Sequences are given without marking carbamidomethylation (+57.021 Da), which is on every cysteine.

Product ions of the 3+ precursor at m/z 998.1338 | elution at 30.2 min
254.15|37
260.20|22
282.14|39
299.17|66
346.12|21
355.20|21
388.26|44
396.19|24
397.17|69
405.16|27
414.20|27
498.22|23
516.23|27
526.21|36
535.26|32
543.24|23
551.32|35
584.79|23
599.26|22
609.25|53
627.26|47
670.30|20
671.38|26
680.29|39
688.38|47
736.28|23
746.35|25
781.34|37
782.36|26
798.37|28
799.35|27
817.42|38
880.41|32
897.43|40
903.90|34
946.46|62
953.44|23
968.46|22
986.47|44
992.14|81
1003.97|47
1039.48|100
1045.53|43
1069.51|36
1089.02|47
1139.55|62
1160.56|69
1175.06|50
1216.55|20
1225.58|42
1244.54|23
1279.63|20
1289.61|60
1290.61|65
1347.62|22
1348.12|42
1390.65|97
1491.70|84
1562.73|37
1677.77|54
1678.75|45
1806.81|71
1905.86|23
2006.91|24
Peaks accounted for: 260.20 y_2 +LK; 388.26 y_4 +GA; 551.32 y_5 +Y; 688.38 y_6 +H; 817.42 y_7 +E; 946.46 y_8 +E; 1045.53 y_9 +V; 1160.56 y_10 +D; 1289.61 y_11 +E; 1390.65 y_12 +T; 1491.70 y_13 +T; 746.35 y_13++; 1562.73 y_14 +A; 1677.77 y_15 +D; 1806.81 y_16 +E; 903.90 y_16++; 1905.86 y_17 +V; 953.44 y_17++; 2006.91 y_18 +T; 1003.97 y_18++; 1039.48 y_19++ +A; 1089.02 y_20++ +V; 1139.55 y_21++ +T; 1175.06 y_22++ +A; 1225.58 y_23++ +T; 1347.62 y_25++ +DE; 299.17 b_3 +QGL; 414.20 b_4 +D; 543.24 b_5 +E; 986.47 b_10; 282.14 b_3-NH3; 396.19 b_4-H2O; 397.17 b_4-NH3; 526.21 b_5-NH3; 627.26 b_6-NH3; 798.37 b_8-H2O; 799.35 b_8-NH3; 897.43 b_9-H2O; 968.46 b_10-H2O; 1069.51 b_11-H2O; 992.14 prec-H2O+++; 346.12 int(DET); 1290.61 y_11 iso1; 1348.12 y_25++ iso1
ID: QGLDETATVATVEDATTEDVEEHYGALK (high, 99%)
Mods: none
Calculated monoisotopic mass: 2991.3833 Da
Error: -1.2 ppm
Explained intensity: 78%
Residues whose order the peaks leave open: Q1-L3, G25-A26, L27-K28

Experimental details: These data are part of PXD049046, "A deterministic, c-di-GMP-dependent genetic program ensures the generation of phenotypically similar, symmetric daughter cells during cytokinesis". Sample organism: Myxococcus xanthus. Experimental condition: material: cells; treatment: biotin 100 µM and cephalexin 35 µg/ml; time: 4 h; medium: 1% CTT liquid medium; extract: streptavidin enrichment of biotinylated proteins, on-bead tryptic digest. The digest was prepared with trypsin. Instrument and fragmentation method: Orbitrap Exploris 480, HCD.